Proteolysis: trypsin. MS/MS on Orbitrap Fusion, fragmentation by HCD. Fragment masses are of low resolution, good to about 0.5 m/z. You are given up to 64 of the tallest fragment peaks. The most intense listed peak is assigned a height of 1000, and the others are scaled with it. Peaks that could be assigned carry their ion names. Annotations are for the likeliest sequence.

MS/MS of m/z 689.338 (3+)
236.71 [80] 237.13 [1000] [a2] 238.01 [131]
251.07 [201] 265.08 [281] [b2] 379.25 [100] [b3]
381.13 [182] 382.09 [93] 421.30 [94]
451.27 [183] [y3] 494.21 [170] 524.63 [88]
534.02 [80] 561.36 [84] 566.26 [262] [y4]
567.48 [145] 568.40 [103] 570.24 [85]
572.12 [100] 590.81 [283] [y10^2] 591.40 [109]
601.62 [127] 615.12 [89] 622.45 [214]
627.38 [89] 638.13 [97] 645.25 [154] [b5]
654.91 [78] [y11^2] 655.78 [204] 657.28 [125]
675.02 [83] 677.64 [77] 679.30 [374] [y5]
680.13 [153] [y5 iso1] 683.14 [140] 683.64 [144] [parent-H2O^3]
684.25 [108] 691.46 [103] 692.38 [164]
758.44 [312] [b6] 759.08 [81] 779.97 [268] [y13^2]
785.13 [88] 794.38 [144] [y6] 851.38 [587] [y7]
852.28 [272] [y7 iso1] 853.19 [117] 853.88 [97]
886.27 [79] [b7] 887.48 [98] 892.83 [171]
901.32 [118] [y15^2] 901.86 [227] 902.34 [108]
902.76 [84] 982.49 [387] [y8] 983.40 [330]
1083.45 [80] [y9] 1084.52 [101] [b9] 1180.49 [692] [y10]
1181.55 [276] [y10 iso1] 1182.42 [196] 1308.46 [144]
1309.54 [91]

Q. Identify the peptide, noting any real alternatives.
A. TYNEHLKPTMGDIDLYR, probability 99%

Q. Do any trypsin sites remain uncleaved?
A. There are none.